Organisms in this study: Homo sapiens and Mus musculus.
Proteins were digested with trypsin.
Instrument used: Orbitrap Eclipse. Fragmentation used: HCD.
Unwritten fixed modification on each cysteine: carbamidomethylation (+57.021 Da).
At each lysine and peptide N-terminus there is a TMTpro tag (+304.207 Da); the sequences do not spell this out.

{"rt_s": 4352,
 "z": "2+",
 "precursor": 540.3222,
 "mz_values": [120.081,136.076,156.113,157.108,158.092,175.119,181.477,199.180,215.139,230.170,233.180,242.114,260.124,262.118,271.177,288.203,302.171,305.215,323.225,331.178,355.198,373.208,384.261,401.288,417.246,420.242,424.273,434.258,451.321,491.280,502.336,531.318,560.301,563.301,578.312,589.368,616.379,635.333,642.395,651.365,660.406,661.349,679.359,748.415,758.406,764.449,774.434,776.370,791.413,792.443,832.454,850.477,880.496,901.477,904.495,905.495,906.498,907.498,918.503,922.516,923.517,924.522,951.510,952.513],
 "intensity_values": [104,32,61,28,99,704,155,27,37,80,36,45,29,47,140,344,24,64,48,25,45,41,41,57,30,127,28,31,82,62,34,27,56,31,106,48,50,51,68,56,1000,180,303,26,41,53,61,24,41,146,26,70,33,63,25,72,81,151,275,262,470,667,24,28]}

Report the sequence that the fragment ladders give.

Taking the precursor at m/z 540.3222 with its charge of 2+, we get a neutral mass of 1078.630 Da.

The y ions, taken from the C-terminus, build up from water plus a proton (19.018):
y1 175.119: +156.101 = R
y2 288.203: +113.084 = L/I
y3 401.288: +113.085 = L/I
y4 502.336: +101.048 = T
y5 589.368: +87.032 = S
y6 660.406: +71.038 = A
From the last y ion to the intact peptide (MH+): 419.23 = D with the terminal +304.21

Here is the b series, read from the N-terminus and starting from a proton (1.007):
b1 420.242: +419.235 = D with the terminal +304.21
b2 491.280: +71.038 = A
b3 578.312: +87.032 = S
b4 679.359: +101.047 = T
b5 792.443: +113.084 = L/I
What is left from the last b ion to MH+ less water: 269.18 = a gap that could be L/I + R

For the matched peptide, DASTLIR, the calculated mass is 1078.631 Da. The masses do not tell L from I, so that choice is not read from the ladders.

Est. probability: 0.99
Identified fragments:
157.108	y1-H2O
158.092	y1-NH3
175.119	y1
215.139	int TL
242.114	int AST-H2O
260.124	int AST
271.177	y2-NH3
288.203	y2
302.171	int STL
305.215	tag ion
373.208	int ASTL
384.261	y3-NH3
401.288	y3
420.242	b1
491.280	b2
502.336	y4
531.318	parent-H2O++
560.301	b3-H2O
578.312	b3
589.368	y5
642.395	y6-H2O
651.365	a4
660.406	y6
661.349	b4-H2O
679.359	b4
764.449	a5
774.434	b5-H2O
792.443	b5